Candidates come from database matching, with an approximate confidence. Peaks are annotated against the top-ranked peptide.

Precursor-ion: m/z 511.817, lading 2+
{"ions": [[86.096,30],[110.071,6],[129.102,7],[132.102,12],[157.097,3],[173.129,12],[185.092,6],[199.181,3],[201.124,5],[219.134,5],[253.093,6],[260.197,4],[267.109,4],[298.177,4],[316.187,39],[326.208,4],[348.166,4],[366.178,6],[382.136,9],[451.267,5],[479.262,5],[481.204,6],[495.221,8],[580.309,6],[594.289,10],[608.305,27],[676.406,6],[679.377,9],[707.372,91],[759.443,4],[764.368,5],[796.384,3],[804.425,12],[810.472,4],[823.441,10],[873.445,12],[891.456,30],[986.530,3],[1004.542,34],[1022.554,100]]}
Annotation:
y1 132.10
y3 326.21
y7 810.47
L/I immonium 86.10
Rank 1: VLDIQKPPL (0.55); else KLLSSFKSL (0.10)
Another sequence also explains some of the peaks.
Observed mass: 1021.619 Da
Probable co-eluting peptide: ILDHEVPSL, 2+, precursor 511.78. Ions: y2 219.13, y3 316.19, b4 479.26, b5 608.31, b6 707.37, y7 796.38, b7 804.43, b8 891.46

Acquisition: Sample source (organism): Homo sapiens. Sample details: run type: fraction series; strain: SK-N-MC expressing HLA-A*02:01; material: cells; health: Ewing sarcoma; treatment: untreated; extract: HLA class I peptides (bb7.2 immunoprecipitation); fraction: 1. Sample preparation did not include digestion with a protease. MS used: Orbitrap Fusion.